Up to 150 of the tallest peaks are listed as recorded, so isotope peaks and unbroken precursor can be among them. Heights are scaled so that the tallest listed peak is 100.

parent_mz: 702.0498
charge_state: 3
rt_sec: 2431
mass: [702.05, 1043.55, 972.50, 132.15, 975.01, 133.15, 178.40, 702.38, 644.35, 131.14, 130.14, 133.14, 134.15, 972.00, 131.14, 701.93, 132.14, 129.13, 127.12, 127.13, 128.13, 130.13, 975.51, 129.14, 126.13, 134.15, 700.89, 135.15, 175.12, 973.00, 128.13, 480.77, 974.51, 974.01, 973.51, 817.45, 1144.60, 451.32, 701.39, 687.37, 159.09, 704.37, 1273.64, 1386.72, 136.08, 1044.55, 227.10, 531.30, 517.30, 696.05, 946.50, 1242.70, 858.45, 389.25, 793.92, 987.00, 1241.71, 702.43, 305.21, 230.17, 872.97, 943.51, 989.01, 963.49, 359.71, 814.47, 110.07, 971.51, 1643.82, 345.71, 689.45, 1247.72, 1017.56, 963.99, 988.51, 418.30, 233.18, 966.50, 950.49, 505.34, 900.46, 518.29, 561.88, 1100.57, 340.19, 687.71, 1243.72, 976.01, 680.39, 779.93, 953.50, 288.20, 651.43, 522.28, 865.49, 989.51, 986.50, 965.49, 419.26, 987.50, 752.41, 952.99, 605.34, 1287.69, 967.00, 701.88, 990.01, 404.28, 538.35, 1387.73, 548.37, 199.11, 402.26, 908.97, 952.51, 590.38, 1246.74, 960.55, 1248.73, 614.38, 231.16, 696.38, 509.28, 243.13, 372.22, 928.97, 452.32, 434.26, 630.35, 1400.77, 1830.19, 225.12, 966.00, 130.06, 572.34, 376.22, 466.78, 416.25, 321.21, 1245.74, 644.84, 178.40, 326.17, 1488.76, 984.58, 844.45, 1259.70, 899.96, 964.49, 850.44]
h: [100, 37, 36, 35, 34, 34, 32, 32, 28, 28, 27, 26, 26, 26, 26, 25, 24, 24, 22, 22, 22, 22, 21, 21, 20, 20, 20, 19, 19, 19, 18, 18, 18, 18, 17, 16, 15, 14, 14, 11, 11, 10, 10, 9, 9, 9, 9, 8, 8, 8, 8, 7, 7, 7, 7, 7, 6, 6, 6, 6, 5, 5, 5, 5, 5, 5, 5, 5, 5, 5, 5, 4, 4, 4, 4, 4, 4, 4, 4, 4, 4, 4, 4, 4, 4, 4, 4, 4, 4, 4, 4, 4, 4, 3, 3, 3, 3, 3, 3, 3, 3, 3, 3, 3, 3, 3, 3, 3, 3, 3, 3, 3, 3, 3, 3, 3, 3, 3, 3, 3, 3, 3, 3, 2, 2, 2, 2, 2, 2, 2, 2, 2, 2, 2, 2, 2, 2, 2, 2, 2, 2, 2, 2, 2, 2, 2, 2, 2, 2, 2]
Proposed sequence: (tmtpro)-RQELETPELWETLR 99%
Modified residues: a TMTpro tag on the N-terminus | Theoretical neutral mass: 2103.1285 Da | Share of listed intensity explained: 61% | Cleavages seen: 12 of 13 | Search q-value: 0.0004 | From protein: ATP-dependent RNA helicase MRH4, mitochondrial (MRH4, P53166) | Measured neutral mass: 2103.128 Da | Residues whose order the peaks leave open: Q2-E3
Interpreted peaks:
702.05 → precursor^3
1043.55 → y_8
132.15 → tag reporter
133.15 → tag reporter
702.38 → precursor^3 13C
644.35 → b_8^2
131.14 → tag reporter
130.14 → tag reporter
133.14 → tag reporter
134.15 → tag reporter
131.14 → tag reporter
132.14 → tag reporter
129.13 → tag reporter
127.12 → tag reporter
127.13 → tag reporter
128.13 → tag reporter
130.13 → tag reporter
129.14 → tag reporter
126.13 → tag reporter
134.15 → tag reporter
135.15 → tag reporter
175.12 → y_1
128.13 → tag reporter
480.77 → b_5^2
817.45 → y_6
1144.60 → y_9
159.09 → immonium W
704.37 → y_5
1273.64 → y_10
1386.72 → y_11
1044.55 → y_8 13C
227.10 → PE internal
531.30 → b_6^2
696.05 → precursor-H2O^3
946.50 → y_7
858.45 → b_11^2
389.25 → y_3
793.92 → b_10^2
305.21 → whole tag
943.51 → b_5-NH3
359.71 → b_3^2
814.47 → b_4-NH3
1643.82 → y_13
900.46 → b_12-NH3^2
518.29 → y_4
340.19 → PEL internal
288.20 → y_2
522.28 → y_8^2
1287.69 → b_8
1387.73 → y_11 13C
199.11 → TP internal
908.97 → b_12^2
960.55 → b_5
231.16 → b_1^2
696.38 → precursor-H2O^3 13C
243.13 → EL internal
372.22 → y_3-NH3
1400.77 → b_9
225.12 → EL-H2O internal
572.34 → b_2-NH3
416.25 → b_4^2
644.84 → b_8^2 13C
899.96 → b_12-H2O^2

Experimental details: Sample species: Saccharomyces cerevisiae. Sample details: strain: W303; material: cells; genotype: wild type; medium: YEPD (yeast extract, peptone, glucose); method: TMT isobaric labelling. Digested with trypsin. Fragmentation mode: HCD.